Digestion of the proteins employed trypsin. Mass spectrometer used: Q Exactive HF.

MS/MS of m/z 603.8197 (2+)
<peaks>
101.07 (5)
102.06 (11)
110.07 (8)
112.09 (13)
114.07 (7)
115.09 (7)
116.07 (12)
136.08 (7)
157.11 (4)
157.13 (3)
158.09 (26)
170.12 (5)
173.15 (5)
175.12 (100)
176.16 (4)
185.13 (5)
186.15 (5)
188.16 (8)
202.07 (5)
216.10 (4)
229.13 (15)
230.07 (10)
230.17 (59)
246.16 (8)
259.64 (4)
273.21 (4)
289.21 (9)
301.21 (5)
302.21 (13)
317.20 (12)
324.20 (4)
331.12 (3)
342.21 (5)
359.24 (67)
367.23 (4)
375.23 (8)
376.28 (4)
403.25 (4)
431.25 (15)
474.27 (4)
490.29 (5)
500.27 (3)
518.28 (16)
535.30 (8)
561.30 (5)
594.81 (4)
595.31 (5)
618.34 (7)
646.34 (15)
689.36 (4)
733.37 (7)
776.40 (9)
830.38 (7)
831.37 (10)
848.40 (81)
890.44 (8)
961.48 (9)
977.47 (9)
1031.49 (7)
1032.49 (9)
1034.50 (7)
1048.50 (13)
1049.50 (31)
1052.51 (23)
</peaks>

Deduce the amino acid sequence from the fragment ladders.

A neutral mass of 1205.625 Da follows from the precursor at m/z 603.8197 with charge 2+.

y ions read from the C-terminal end; the starting point is water plus a proton (19.018):
y1 175.12: +156.10 = R
y2 246.16: +71.04 = A
y3 359.24: +113.08 = L/I
y4 474.27: +115.03 = D
y5 561.30: +87.03 = S
y6 689.36: +128.06 = Q
y8 890.44: +201.08 = tentatively N + S, order unknown
Whole peptide (MH+) minus the last y ion: 316.19 = S with the terminal +229.16

The b series goes from the N-terminus, and its starting value is a proton (1.007):
b1 317.20: +316.19 = S with the terminal +229.16
b2 431.25: +114.05 = N
b3 518.28: +87.03 = S
b4 646.34: +128.06 = Q
b5 733.37: +87.03 = S
b6 848.40: +115.03 = D
b7 961.48: +113.08 = L/I
Subtract the last b ion from the whole peptide (MH+, less water): 227.14 = tentatively A + R, or L/I + N, or Q + V, order unknown

The matched peptide reads [TMT6plex]-SNSQSDLAR and has a calculated mass of 1205.620 Da. Telling L from I takes more than these masses.

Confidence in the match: confident, 99%
Explained peaks: y(1) at 175.12 | y(2) at 246.16 | y(3) at 359.24 | y(4) at 474.27 | y(5) at 561.30 | y(6) at 689.36 | y(8) at 890.44 | b(1) at 317.20 | b(2) at 431.25 | b(3) at 518.28 | b(4) at 646.34 | b(5) at 733.37 | b(6) at 848.40 | b(7) at 961.48 | y(1)-H2O at 157.11 | y(1)-NH3 at 158.09 | y(2)-NH3 at 229.13 | y(3)-NH3 at 342.21 | b(3)-H2O at 500.27 | b(6)-H2O at 830.38 | b(6)-NH3 at 831.37 | a(1) at 289.21 | a(2) at 403.25 | a(3) at 490.29 | a(4) at 618.34 | precursor-H2O^2 at 594.81 | precursor-NH3^2 at 595.31 | internal LA-CO at 157.13 | internal LA at 185.13 | internal SQ at 216.10 | internal QSD at 331.12 | imm. Q at 101.07 | imm. R-NH3 at 112.09 | cleaved tag at 230.17